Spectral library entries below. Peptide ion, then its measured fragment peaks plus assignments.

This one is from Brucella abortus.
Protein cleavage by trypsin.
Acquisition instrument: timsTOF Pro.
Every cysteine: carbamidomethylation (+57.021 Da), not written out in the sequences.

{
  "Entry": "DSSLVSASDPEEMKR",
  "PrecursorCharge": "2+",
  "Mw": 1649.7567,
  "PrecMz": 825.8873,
  "moz": [272.088,290.098,357.178,375.188,385.172,403.183,434.257,474.255,484.241,502.249,525.229,543.246,571.272,589.284,624.299,642.311,660.322,747.350,768.374,789.392,844.368,862.378,904.419,991.451,1062.488,1149.519,1248.592,1361.669,1448.702,1535.738,1632.754,1650.766,1654.774],
  "i": [39,28,16,16,71,86,12,17,19,75,13,27,24,24,21,27,17,11,11,160,11,19,19,66,52,197,83,25,27,15,47,1000,28],
  "ann": ["b3-H2O+","b3+","","a4+","b4-H2O+","b4+","y3+","a5+","b5-H2O+","b5+","","","b6-H2O+","b6+","","b7-H2O+","b7+","b8+","y14++","y6+","b9-H2O+","b9+","y7+","y8+","y9+","y10+","y11+","y12+","y13+","y14+","","precursor+",""]
}
Probability correct: 99%